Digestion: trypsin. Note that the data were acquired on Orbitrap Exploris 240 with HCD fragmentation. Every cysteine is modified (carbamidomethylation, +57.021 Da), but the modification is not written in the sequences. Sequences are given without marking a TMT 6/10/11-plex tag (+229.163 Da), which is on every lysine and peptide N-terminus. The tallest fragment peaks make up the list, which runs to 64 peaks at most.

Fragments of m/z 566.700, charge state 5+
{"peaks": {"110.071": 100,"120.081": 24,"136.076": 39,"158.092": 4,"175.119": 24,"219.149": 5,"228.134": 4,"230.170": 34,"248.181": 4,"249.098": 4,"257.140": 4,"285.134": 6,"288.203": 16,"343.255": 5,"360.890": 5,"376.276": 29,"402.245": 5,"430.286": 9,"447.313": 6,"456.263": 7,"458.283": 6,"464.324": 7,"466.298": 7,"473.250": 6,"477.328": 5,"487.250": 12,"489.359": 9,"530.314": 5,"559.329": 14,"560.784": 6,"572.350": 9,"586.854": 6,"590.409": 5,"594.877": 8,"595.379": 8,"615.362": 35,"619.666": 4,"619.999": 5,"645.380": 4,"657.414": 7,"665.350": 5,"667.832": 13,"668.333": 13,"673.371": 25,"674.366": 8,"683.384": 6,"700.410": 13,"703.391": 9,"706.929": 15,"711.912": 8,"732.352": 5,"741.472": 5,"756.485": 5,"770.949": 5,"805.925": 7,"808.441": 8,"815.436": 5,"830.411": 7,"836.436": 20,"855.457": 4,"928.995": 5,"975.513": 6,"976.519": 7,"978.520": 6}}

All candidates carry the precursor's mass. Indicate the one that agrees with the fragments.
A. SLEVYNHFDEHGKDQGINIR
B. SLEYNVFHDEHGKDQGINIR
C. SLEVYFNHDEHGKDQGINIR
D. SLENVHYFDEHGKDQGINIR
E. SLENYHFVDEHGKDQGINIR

E, namely SLENYHFVDEHGKDQGINIR.

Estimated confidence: very high, 99%
Peak assignments: y1+ at 175.12; y2+ at 288.20; y3+ at 402.25; y5+ at 572.35; y6+ at 700.41; y7+ at 815.44; y8++ at 586.85; y9++ at 615.36; y10+++ at 456.26; y12++ at 805.93; y13++ at 855.46; y14++ at 929.00; y14+++ at 619.67; y15+++ at 665.35; b2+ at 430.29; b3+ at 559.33; b4+ at 673.37; b5+ at 836.44; b6++ at 487.25; b7++ at 560.78; b9++ at 667.83; b10++ at 732.35; y1-NH3+ at 158.09; y6-NH3+ at 683.38; a4+ at 645.38; a5+ at 808.44; int. IN at 228.13; int. HF-CO at 257.14; int. HF at 285.13; int. GKD at 530.31; immonium H at 110.07; immonium F at 120.08; immonium Y at 136.08; cleaved tag at 230.17; y14+++ iso1 at 620.00; b9++ iso1 at 668.33